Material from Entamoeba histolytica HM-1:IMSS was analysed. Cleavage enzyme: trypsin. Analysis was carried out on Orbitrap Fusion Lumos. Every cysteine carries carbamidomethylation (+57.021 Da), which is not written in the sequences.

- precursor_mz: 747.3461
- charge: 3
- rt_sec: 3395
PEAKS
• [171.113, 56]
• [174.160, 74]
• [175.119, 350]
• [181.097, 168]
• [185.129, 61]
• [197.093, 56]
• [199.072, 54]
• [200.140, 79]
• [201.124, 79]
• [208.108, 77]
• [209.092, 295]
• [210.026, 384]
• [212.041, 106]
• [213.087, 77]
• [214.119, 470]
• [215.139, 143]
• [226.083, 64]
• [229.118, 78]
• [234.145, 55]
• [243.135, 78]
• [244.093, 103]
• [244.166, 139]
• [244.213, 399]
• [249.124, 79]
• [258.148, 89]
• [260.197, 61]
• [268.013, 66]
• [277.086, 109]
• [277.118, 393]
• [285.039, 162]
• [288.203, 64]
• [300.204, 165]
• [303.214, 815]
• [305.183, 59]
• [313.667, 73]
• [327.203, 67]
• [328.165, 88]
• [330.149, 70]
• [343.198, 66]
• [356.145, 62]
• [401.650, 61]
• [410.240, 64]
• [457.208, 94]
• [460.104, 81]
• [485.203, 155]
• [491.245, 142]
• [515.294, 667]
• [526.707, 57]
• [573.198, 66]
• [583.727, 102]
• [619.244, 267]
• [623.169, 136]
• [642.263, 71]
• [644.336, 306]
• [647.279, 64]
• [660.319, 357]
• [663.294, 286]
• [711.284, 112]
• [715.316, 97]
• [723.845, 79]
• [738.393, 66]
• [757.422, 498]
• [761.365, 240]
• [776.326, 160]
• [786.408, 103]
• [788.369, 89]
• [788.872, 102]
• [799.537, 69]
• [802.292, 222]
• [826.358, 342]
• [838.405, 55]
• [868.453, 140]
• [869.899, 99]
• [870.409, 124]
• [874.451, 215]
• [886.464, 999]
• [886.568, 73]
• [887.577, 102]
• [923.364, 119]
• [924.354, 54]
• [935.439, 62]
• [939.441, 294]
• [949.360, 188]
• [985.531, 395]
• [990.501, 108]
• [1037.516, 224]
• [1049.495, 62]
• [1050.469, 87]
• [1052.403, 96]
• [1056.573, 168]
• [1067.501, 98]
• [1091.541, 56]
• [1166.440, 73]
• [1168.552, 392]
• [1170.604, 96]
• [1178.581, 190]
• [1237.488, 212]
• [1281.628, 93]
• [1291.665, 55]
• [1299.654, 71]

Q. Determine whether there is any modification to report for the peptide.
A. Yes, it bears oxidation on M7.

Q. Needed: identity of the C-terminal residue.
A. Arginine, i.e. R.

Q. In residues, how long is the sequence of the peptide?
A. 18 residues.

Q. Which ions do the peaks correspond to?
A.
175.119: y1
303.214: y2
515.294: y4
258.148: y4(2+)
644.336: y5
757.422: y6
886.464: y7
985.531: y8
1056.573: y9
1170.604: y10
1299.654: y11
723.845: y12(2+)
788.369: y13(2+)
869.899: y14(2+)
313.667: y5-H2O(2+)
868.453: y7-H2O
208.108: b2-H2O
209.092: b2-NH3
485.203: b4-NH3
647.279: b5-H2O
776.326: b6-H2O
923.364: b7-H2O
1052.403: b8-H2O
1166.440: b9-H2O
1237.488: b10-H2O
788.872: y13(2+) 13C
870.409: y14(2+) 13C

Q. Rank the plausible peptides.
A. QPFEYEM[Oxidation]ENAVELEPDKR
Match probability: 99%
Close rivals: none

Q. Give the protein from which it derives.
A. Protein kinase, putative (EHI_118080, C4LYZ2), residues 360 to 377.

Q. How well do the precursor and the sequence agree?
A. The m/z should be 747.3440 in theory, so the error is +2.7 ppm.

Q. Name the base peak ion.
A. The peak at m/z 886.464 is assigned to y7, which represents the last 7 residues (ELEPDKR), charge 1+.

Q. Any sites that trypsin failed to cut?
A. 1 missed, following K17.